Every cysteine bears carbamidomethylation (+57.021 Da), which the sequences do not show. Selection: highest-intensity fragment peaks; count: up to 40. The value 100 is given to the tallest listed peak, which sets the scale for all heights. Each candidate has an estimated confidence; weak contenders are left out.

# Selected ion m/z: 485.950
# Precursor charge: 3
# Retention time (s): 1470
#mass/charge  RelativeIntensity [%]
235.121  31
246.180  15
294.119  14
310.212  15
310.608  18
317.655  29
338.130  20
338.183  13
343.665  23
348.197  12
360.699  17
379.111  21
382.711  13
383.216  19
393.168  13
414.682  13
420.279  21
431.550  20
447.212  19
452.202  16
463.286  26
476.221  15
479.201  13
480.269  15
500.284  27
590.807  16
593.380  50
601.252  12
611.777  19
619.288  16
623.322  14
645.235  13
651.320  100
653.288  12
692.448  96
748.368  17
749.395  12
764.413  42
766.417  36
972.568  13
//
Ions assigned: {"y2 +VK": 246.180, "y5 +LPH": 593.380, "y6 +V": 692.448, "b3 +VTH": 338.183, "b6 +AQN": 651.320, "b7 +L": 764.413, "b7^2": 382.711, "b6-NH3^2": 317.655, "prec-NH3^3": 480.269, "internal-PH": 235.121, "internal-VLP": 310.212}
What it could be:
* VTHAQNLVLPHVK [90%]
Mods: none; Calculated mass: 1454.8358 Da; Intensity explained: 45%; Backbone bonds with an ion: 5 of 12; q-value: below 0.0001; Source protein: Sulfite reductase, beta subunit (cysI, A0A0H3C5T3); Taxon: Caulobacter vibrioides

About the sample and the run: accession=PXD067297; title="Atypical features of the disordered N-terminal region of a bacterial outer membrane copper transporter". Taxon: Caulobacter vibrioides NA1000. Conditions of this sample: strain: NA1000; medium: PYE. The sample was digested using trypsin. Spectra from timsTOF Pro.